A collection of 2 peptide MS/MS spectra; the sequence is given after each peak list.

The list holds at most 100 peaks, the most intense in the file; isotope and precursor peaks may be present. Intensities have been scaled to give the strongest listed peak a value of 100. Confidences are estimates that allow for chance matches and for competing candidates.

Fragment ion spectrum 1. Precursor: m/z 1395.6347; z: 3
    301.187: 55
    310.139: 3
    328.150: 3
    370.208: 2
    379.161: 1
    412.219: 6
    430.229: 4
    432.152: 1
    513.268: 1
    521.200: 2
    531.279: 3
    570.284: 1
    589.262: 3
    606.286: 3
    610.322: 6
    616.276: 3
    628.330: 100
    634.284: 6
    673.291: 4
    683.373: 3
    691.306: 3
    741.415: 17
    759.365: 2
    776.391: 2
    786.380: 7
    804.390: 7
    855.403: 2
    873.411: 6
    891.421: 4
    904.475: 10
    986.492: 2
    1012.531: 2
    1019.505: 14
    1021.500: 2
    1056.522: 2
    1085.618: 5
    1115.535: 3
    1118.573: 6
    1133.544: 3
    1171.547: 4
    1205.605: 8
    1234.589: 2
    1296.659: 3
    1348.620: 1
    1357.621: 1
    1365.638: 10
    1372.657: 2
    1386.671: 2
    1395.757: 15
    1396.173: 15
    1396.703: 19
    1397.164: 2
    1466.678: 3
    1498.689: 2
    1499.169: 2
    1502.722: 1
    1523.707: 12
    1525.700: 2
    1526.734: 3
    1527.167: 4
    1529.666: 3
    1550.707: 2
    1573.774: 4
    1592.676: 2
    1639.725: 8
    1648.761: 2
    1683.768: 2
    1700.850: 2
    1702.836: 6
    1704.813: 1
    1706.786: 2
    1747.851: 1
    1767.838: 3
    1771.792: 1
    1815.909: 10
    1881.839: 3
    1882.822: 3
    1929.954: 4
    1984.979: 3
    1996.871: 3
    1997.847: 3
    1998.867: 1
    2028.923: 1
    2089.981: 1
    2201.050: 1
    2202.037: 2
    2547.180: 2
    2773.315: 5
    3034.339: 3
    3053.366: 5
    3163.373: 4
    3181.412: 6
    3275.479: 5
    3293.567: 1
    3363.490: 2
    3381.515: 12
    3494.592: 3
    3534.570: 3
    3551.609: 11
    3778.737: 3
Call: DAGYGGLGLSIEGPSKAEINC(+57.02)VDNEDGTC(+57.02)SVDYLPTEPGK
Assignment confidence: 99%
PTMs: carbamidomethylation on C21 and carbamidomethylation on C29; Formula: C176H274N46O68S2; Neutral mass: 4183.882 Da
Matched peaks:
- y3, 301.187
- y4, 430.229
- y5, 531.279
- y6, 628.330
- y7, 741.415
- y8, 904.475
- y9, 1019.505
- y10, 1118.573
- y11, 1205.605
- y12, 1365.638
- y13, 1466.678
- y14, 1523.707
- y29, 3181.412
- y31, 3381.515
- y32, 3494.592
- y33, 3551.609
- y36, 3778.737
- b6, 521.200
- b7, 634.284
- b8, 691.306
- b9, 804.390
- b10, 891.421
- b12, 1133.544
- b17, 1573.774
- b18, 1702.836
- b19, 1815.909
- b20, 1929.954
- b21, 2089.981
- b25, 2547.180
- y4-H2O, 412.219
- y5-H2O, 513.268
- y6-H2O, 610.322
- y12-NH3, 1348.620
- y28-H2O, 3034.339
- y29-H2O, 3163.373
- y31-H2O, 3363.490
- y33-NH3, 3534.570
- b7-H2O, 616.276
- b8-H2O, 673.291
- b9-H2O, 786.380
- b10-H2O, 873.411
- b11-H2O, 986.492
- b12-H2O, 1115.535
- a7, 606.286
- a9, 776.391
- PTE-H2O internal, 310.139
- PTE internal, 328.150
- GPSK internal, 370.208

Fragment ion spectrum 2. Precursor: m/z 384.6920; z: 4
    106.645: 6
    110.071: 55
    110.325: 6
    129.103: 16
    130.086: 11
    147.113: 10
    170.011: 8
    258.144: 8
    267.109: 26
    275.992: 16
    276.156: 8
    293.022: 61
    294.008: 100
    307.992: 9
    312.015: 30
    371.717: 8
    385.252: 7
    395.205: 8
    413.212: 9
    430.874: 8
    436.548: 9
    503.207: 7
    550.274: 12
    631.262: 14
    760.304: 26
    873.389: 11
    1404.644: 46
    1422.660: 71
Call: LDRETEELHHEK
Assignment confidence: 98%
PTMs: none; Formula: C64H102N20O24; Neutral mass: 1534.739 Da
Matched peaks:
- y1, 147.113
- y2, 276.156
- y3, 413.212
- y4, 550.274
- y10^3, 436.548
- y11, 1422.660
- b7, 873.389
- y1-H2O, 129.103
- y1-NH3, 130.086
- y2-H2O, 258.144
- y3-H2O, 395.205
- y11-H2O, 1404.644
- HE internal, 267.109
- imm H, 110.071

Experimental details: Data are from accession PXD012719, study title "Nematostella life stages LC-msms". Sample from Nematostella vectensis. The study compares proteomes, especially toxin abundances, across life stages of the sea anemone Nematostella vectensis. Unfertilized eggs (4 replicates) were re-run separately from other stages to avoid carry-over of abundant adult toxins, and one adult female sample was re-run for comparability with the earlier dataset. Protease for the digest: trypsin. Source instrument: Q Exactive. Fragments with a clear isotope pattern were recalculated as singly charged ions.